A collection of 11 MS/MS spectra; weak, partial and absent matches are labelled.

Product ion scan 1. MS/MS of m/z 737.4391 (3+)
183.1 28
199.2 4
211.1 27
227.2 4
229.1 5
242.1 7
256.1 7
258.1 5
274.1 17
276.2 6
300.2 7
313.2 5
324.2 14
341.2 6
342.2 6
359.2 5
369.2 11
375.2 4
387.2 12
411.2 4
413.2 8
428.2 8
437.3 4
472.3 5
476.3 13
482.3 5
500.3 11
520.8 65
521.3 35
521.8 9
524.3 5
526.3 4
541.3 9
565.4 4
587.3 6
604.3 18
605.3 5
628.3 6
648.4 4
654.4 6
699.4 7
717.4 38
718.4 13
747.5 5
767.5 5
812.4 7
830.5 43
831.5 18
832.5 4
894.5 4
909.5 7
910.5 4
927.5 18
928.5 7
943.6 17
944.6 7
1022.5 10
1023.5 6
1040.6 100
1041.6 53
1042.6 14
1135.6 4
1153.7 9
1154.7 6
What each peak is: none
Suggested sequence: no peptide assigned
Neutral mass: 2209.295 Da

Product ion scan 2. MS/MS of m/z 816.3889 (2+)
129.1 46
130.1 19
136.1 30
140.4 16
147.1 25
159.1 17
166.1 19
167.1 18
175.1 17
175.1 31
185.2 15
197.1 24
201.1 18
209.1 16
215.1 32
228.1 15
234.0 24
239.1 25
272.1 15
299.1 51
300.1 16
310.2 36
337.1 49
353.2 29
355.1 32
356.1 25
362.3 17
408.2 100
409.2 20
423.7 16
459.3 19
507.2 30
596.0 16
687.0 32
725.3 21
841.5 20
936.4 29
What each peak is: y1 +K = 147.1 | b2 +[Acetyl]-PG = 197.1 | b3 +L = 310.2 | b4 +V = 409.2 | b8++ = 408.2 | y1-H2O = 129.1
Suggested sequence: [Acetyl]-PGLVVVHAEDGTT[Phospho]SK, 35% / [Acetyl]-PGLVVVHAEDGT[Phospho]TSK, 35% / [Acetyl]-PGLVVVHAEDGTTS[Phospho]K, 10% / other, 20%
Species: Homo sapiens | Neutral mass: 1630.763 Da

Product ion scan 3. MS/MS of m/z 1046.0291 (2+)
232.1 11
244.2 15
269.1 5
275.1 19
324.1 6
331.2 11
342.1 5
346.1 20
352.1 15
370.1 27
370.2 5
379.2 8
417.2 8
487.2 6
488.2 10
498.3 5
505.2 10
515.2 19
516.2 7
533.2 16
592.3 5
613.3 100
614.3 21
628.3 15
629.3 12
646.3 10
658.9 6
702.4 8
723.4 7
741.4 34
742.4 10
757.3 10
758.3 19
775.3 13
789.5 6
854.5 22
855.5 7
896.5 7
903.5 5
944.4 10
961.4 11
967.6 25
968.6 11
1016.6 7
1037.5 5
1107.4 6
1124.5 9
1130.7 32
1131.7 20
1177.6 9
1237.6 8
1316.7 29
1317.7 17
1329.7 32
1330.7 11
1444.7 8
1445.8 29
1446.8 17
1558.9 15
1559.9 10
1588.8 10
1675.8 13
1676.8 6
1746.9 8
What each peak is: none
Suggested sequence: no peptide assigned
Neutral mass: 2090.044 Da

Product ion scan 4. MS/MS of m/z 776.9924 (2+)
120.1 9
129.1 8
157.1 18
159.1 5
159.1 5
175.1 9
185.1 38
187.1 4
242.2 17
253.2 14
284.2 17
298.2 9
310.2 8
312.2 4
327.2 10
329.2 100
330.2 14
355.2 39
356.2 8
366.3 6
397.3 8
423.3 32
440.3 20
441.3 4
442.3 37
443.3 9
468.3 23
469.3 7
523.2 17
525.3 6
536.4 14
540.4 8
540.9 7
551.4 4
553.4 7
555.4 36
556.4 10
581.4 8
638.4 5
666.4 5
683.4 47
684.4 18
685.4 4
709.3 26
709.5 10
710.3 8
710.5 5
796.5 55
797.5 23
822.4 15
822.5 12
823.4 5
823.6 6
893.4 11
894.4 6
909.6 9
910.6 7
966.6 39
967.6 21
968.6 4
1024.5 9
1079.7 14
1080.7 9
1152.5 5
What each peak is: y1 +R = 175.1 | b4 = 442.3 | b5 +L = 555.4 | b6 +Q = 683.4 | b7 +L = 796.5 | b8 +L = 909.6 | y1-H2O = 157.1 | b6-NH3 = 666.4 | b4 iso1 = 443.3 | b5 iso1 = 556.4 | b6 iso1 = 684.4 | b7 iso1 = 797.5 | b8 iso1 = 910.6
Suggested sequence: [Acetyl]-SLAQLQLLKARLR at M+1, 95%
Elemental formula: C69H126N22O18 | Calculated mass: 1550.9620 Da | Neutral mass: 1551.970 Da (M+1 peak)

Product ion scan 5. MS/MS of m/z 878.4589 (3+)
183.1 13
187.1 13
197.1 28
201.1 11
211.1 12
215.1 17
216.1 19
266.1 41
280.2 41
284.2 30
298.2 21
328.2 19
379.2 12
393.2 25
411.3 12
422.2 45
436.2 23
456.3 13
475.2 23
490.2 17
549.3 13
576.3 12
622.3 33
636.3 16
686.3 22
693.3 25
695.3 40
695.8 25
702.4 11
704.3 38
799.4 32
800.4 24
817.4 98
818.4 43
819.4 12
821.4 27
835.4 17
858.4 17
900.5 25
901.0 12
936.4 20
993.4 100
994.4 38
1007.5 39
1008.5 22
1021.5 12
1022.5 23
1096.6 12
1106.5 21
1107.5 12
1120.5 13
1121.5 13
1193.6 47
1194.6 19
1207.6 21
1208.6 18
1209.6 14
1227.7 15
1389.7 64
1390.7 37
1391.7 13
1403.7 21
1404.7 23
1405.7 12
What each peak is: none
Suggested sequence: no reliable match
Neutral mass: 2632.355 Da

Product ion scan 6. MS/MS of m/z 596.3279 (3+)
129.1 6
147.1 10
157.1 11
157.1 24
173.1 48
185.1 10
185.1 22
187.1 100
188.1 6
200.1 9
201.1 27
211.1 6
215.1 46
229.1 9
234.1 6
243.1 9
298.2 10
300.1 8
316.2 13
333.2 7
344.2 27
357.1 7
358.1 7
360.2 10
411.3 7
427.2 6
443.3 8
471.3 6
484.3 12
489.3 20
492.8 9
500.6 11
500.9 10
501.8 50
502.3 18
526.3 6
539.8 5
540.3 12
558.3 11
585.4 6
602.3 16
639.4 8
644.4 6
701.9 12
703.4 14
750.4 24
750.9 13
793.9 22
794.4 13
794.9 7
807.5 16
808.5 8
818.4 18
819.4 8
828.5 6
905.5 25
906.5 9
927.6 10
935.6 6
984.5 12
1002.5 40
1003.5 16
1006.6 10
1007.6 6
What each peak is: none
Suggested sequence: unidentified
Neutral mass: 1785.962 Da

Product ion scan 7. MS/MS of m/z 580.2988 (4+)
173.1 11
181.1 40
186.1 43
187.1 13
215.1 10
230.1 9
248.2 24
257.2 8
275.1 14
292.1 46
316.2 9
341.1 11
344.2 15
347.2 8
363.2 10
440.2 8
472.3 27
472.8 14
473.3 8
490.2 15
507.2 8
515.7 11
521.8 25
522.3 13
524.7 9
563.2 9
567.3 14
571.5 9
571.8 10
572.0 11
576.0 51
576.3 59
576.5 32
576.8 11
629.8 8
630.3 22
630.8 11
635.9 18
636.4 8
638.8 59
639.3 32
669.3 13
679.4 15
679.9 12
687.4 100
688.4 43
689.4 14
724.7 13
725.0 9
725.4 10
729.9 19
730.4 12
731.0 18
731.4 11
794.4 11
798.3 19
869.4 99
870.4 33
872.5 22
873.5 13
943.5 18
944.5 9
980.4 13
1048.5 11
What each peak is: y2 +TK = 248.2 | y3 +V = 347.2 | y6 +PNE = 687.4 | y6++ = 344.2 | y8 +GK = 872.5 | y9 +A = 943.5 | y10++ +V = 521.8 | y12++ +ID = 635.9 | y14++ +TS = 729.9 | y15++ +E = 794.4 | b3++ +KES = 173.1 | b9 = 1048.5 | b9++ = 524.7 | b11++ +ID = 638.8 | b11-H2O++ = 629.8 | a2 or y2-H2O = 230.1 | y9++ or b8-H2O++ = 472.3 | y13++ or b12-H2O++ = 679.4 | prec-H2O++++ = 576.0 | y8 iso1 = 873.5 | y9 iso1 = 944.5
Suggested sequence: KESKEEETSIDVAGKPNEVTK, 90%
Elemental formula: C97H164N26O39 | Calculated mass: 2317.1649 Da | Precursor error: +0.5 ppm | Neutral mass: 2317.166 Da

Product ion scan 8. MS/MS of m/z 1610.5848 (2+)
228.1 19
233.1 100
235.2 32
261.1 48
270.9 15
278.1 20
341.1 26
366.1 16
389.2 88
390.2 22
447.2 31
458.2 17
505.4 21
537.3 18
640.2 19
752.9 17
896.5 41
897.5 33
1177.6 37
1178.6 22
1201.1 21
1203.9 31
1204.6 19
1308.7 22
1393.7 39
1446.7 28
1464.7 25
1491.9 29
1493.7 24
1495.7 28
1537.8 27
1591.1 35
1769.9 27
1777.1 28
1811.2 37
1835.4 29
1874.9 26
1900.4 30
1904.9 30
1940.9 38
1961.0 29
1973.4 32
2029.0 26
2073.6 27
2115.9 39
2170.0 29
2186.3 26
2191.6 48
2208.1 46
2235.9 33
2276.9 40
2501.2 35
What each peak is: none
Suggested sequence: not identified
Neutral mass: 3219.155 Da

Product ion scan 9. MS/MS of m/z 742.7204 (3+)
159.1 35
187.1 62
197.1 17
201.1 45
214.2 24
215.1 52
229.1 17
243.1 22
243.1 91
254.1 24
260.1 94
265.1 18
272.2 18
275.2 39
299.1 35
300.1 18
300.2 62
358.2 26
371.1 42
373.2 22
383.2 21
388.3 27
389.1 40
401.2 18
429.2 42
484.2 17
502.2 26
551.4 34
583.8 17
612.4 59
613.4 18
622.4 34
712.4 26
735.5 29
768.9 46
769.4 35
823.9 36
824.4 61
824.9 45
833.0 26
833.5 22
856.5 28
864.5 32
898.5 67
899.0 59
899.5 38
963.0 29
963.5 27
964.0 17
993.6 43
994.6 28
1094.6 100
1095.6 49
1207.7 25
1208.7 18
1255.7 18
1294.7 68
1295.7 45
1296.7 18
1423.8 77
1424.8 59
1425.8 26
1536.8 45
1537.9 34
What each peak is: none
Suggested sequence: none found
Neutral mass: 2225.139 Da

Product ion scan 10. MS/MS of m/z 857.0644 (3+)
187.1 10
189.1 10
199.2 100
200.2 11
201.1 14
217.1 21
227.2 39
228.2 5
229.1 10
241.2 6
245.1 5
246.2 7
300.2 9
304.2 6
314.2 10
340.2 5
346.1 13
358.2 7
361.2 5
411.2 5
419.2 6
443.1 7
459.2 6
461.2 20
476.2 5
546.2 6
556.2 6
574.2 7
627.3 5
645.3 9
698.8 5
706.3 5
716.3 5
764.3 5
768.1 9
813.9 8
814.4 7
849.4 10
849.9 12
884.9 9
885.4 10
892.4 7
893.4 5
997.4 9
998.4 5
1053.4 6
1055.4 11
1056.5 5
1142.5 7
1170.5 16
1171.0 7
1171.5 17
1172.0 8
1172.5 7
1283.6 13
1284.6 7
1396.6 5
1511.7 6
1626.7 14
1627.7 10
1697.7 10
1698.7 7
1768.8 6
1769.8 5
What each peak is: none
Suggested sequence: no confident match
Neutral mass: 2568.171 Da

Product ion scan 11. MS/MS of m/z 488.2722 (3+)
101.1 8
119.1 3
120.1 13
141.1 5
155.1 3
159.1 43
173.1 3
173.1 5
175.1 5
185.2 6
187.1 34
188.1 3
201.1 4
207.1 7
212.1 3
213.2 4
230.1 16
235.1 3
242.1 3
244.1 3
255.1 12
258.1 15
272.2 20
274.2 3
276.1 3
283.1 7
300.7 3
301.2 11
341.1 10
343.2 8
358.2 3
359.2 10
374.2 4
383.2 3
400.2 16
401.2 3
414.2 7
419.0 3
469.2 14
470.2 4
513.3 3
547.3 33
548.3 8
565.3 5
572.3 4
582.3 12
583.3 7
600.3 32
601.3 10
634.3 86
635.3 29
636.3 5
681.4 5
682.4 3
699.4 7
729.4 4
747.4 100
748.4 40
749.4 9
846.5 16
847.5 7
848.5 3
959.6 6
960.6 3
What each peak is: none
Suggested sequence: none found
Neutral mass: 1461.795 Da

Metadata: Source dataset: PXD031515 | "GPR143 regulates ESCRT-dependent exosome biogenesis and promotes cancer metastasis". Organism: Homo sapiens. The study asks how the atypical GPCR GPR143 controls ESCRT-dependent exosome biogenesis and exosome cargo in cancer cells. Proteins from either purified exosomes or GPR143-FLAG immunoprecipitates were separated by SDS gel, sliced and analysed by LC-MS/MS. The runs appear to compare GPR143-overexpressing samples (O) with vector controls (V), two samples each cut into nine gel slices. Acquisition was done on Q Exactive. Fragment tolerance: 0.5 m/z.